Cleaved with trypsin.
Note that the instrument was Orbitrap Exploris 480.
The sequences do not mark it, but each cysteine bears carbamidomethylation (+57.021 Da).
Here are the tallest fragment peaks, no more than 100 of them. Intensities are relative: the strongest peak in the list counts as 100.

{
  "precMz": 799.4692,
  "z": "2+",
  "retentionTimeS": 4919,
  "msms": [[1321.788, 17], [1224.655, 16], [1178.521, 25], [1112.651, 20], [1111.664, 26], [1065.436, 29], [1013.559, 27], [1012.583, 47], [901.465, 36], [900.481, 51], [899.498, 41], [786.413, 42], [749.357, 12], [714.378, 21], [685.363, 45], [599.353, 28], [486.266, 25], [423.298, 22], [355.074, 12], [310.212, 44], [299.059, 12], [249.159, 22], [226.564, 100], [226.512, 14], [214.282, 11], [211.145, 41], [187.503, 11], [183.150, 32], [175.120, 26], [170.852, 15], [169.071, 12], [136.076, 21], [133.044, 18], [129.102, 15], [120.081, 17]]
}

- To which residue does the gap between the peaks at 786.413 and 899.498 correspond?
  Taking the difference yields 113.085, in agreement with leucine or isoleucine (L/I), residue mass 113.084.

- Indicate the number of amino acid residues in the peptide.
  It contains 14 residues.

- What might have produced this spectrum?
  #1 YIPIVLLTPQSTPR, probability 99%

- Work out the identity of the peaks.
  175.12 -> y1, 685.36 -> y6, 786.41 -> y7, 899.50 -> y8, 1012.58 -> y9, 1321.79 -> y12, 249.16 -> a2, 310.21 -> internal-PIV, 423.30 -> internal-IPIV, 136.08 -> imm(Y)

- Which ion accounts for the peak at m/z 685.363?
  Peak m/z 685.363 -> y6: the last 6 residues (PQSTPR), charge 1+.

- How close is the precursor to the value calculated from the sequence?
  Against the calculated m/z of 799.4692, the error is -0.1 ppm.

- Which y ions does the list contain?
  y1, y6, y7, y8, y9 and y12.